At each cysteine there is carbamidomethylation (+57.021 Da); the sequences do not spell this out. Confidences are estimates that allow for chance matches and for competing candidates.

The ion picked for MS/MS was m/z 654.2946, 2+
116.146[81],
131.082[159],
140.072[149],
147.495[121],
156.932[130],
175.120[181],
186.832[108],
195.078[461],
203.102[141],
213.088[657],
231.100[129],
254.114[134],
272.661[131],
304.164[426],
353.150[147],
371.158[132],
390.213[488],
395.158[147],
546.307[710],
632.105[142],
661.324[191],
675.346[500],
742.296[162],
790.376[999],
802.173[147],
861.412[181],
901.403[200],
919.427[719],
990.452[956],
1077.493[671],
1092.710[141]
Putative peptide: ETSAEDEGVSQR [firm]
Modifications: none
Molecular formula: C50H82N16O25
Mass error: +8.4 ppm
Bond coverage: 8 of 11
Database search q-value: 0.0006
Organism: Homo sapiens
Cleavage: one end was not made by the enzyme
Order not fixed by the main ion series: E1-T2, G8-V9, S10-Q11
Assignments: y1+ = 175.120 | a2+ = 203.102 | b2-H2O+ = 213.088 | b2+ = 231.100 | b4-H2O+ = 371.158 | y3+ = 390.213 | y5+ = 546.307 | y6+ = 675.346 | y7+ = 790.376 | y8-H2O+ = 901.403 | y8+ = 919.427 | y9+ = 990.452 | y10+ = 1077.493

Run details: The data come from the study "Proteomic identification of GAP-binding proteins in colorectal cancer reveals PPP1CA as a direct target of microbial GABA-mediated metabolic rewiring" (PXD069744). The sample was obtained from Homo sapiens. Sample conditions: strain: RKO; material: cell lysate; health: colorectal cancer; treatment: vehicle (DMSO). The sample was digested using trypsin. Peptides were fragmented with HCD and the spectra were recorded on Orbitrap Fusion Lumos.